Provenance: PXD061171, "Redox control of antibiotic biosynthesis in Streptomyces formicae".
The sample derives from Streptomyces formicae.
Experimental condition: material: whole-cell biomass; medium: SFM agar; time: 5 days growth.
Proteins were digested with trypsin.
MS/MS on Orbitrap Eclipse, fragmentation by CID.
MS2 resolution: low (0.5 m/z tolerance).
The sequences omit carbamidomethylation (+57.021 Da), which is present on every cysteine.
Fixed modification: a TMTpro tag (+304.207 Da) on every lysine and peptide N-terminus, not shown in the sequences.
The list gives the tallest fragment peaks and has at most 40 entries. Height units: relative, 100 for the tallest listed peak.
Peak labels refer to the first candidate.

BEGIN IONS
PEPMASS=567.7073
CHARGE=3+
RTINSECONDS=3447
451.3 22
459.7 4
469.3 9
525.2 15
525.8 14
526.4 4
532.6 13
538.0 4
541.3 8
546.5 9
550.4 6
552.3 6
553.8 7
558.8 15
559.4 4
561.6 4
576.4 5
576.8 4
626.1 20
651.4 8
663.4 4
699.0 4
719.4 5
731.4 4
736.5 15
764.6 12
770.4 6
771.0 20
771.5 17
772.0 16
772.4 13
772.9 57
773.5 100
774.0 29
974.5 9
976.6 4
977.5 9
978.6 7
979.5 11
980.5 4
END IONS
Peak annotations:
ion	m/z
y1 +K	451.3
y2 +V	550.4
y3 +T	651.4
y4 +L	764.6
y6²⁺ +KE	663.4
b3²⁺ +AKE	469.3
b4²⁺ +L	525.8
b5²⁺ +T	576.4
b6²⁺ +V	626.1
Best hit: AKELTVK
Reliability: very likely, 90%
Modified residues: only the fixed ones
Formula: C59[13C]21H140N12[15N]6O20
Calculated monoisotopic mass: 1700.1018 Da
Cleavages seen: 5 of 6
Protein match: Ig-like domain repeat protein (KY5_3740, A0A291QB17)
Organism: Streptomyces formicae
Precursor neutral mass: 1700.100 Da
Residues whose order the peaks leave open: K2-E3